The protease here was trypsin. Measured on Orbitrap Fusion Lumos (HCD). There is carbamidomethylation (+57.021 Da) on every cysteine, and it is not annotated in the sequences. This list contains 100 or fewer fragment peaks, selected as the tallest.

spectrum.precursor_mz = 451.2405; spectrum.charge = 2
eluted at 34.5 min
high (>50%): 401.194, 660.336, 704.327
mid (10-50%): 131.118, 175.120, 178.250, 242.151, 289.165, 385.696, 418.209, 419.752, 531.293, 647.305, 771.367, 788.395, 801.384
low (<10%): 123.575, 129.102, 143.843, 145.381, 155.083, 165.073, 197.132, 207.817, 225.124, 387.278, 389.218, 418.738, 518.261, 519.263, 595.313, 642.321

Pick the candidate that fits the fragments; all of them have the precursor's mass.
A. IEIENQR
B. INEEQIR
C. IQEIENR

Answer: C (IQEIENR).

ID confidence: 99%
Ion assignments: {"175.120": "y_1", "289.165": "y_2", "418.209": "y_3", "531.293": "y_4", "660.336": "y_5", "788.395": "y_6", "242.151": "b_2", "642.321": "y_5-H2O", "771.367": "y_6-NH3", "385.696": "y_6-H2O++", "225.124": "b_2-NH3", "595.313": "b_5-H2O"}
Another precursor seems to contribute: VPGEEVDR, 2+, precursor 450.72. Ions: y_3 389.218, y_4 518.261, y_5 647.305, y_6 704.327, y_7 801.384